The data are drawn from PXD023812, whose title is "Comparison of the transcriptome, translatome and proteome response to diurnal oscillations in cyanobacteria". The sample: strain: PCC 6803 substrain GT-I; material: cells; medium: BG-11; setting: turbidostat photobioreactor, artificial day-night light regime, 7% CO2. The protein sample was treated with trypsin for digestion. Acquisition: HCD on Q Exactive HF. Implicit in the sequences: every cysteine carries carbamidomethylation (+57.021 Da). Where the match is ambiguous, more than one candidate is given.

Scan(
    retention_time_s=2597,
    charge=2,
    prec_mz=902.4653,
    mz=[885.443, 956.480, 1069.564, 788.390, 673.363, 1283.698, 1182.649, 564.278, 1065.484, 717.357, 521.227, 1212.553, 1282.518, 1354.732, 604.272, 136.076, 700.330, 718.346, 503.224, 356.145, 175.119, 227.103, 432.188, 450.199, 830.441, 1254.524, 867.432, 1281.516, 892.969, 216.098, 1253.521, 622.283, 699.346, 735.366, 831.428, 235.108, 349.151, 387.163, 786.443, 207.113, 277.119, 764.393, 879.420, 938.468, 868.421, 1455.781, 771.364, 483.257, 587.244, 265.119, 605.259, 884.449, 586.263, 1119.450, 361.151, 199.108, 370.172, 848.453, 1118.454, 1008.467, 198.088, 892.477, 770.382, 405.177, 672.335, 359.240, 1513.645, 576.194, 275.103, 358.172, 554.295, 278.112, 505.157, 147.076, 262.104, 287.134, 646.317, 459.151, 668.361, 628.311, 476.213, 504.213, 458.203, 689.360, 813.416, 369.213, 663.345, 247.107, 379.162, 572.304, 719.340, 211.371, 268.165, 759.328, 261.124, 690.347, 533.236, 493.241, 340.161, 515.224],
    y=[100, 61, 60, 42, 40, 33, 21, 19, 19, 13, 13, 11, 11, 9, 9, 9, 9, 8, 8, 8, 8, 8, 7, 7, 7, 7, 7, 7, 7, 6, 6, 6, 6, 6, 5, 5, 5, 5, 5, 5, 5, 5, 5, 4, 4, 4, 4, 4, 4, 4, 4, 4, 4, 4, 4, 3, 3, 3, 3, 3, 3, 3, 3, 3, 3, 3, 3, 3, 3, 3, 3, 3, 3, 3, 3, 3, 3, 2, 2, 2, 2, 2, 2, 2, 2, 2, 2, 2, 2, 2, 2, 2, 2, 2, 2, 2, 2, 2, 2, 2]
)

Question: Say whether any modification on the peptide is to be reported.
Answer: Yes. Modification list: deamidation on N11.

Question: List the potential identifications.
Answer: AYNTATLIAPN(deam)GQELAR, 0.99

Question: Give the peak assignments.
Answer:
- y8, 885.443
- y9, 956.480
- y10, 1069.564
- y7, 788.390
- y6, 673.363
- y12, 1283.698
- y11, 1182.649
- b7-H2O, 717.357
- y13, 1354.732
- b6-H2O, 604.272
- imm(Y), 136.076
- b7-NH3, 718.346
- b5-H2O, 503.224
- y1, 175.119
- b4-H2O, 432.188
- b4, 450.199
- b8-H2O, 830.441
- y8-H2O, 867.432
- int(NT), 216.098
- b6, 622.283
- b7, 735.366
- b8-NH3, 831.428
- b2, 235.108
- b3, 349.151
- a2, 207.113
- y9-H2O, 938.468
- y8-NH3, 868.421
- y14, 1455.781
- y7-NH3, 771.364
- b6-NH3, 605.259
- int(YNT-H2O), 361.151
- b8, 848.453
- int(NT-H2O), 198.088
- y7-H2O, 770.382
- y3, 359.240
- int(YN), 278.112
- int(NTA), 287.134
- b5-NH3, 504.213
- int(YNT), 379.162

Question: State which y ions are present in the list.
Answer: y1, y3, y6, y7, y8, y9, y10, y11, y12, y13 and y14.

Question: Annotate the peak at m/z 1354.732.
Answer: m/z 1354.732 is identified as y13, representing the last 13 residues (ATLIAPNGQELAR), charge 1+.

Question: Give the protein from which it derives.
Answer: Deaminated glutathione amidase (sll0601, P55175), residues 96 to 112.